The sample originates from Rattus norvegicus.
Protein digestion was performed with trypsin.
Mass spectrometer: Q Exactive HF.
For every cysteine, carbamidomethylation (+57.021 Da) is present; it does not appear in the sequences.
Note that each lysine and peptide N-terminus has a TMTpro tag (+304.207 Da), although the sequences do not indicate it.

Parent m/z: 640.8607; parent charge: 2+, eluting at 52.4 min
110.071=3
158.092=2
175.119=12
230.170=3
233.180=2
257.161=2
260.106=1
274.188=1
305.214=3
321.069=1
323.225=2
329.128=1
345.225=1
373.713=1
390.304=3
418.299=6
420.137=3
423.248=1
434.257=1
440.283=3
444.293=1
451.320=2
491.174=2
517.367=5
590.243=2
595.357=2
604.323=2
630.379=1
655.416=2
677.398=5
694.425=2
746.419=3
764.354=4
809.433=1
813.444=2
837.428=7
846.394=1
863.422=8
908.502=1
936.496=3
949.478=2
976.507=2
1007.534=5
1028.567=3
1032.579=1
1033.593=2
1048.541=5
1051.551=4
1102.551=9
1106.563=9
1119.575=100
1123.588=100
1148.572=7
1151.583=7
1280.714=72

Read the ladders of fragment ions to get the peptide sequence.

The precursor ion (m/z 640.8607, charge 2+) has a neutral mass of 1279.707 Da.

y series, read from the C-terminus, beginning at water plus a proton (19.018):
y1 175.119: +156.101 = R
y2 274.188: +99.069 = V
y3 345.225: +71.037 = A
y4 444.293: +99.068 = V
y5 604.323: +160.030 = C(+57.02)
y6 764.354: +160.031 = C(+57.02)
y7 863.422: +99.068 = V
Step from the final y ion to the whole peptide (MH+): 417.29 = L/I with the terminal +304.21

Take a proton (1.007) as the start and read the b series from the N-terminus:
b1 418.299: +417.292 = L/I with the terminal +304.21
b2 517.367: +99.068 = V
b3 677.398: +160.031 = C(+57.02)
b4 837.428: +160.030 = C(+57.02)
b5 936.496: +99.068 = V
b6 1007.534: +71.038 = A
From the last b ion up to MH+ less water: 255.17 = possibly R + V (order not shown)

The matched peptide is LVCCVAVR, calculated mass 1279.707 Da. Telling L from I takes more than these masses.

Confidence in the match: 99%
Ions assigned: 158.092 = y1-NH3, 175.119 = y1, 257.161 = y2-NH3, 274.188 = y2, 305.214 = tag ion, 345.225 = y3, 390.304 = a1, 418.299 = b1, 444.293 = y4, 517.367 = b2, 604.323 = y5, 677.398 = b3, 764.354 = y6, 809.433 = a4, 837.428 = b4, 846.394 = y7-NH3, 863.422 = y7, 908.502 = a5, 936.496 = b5, 1007.534 = b6, 1280.714 = parent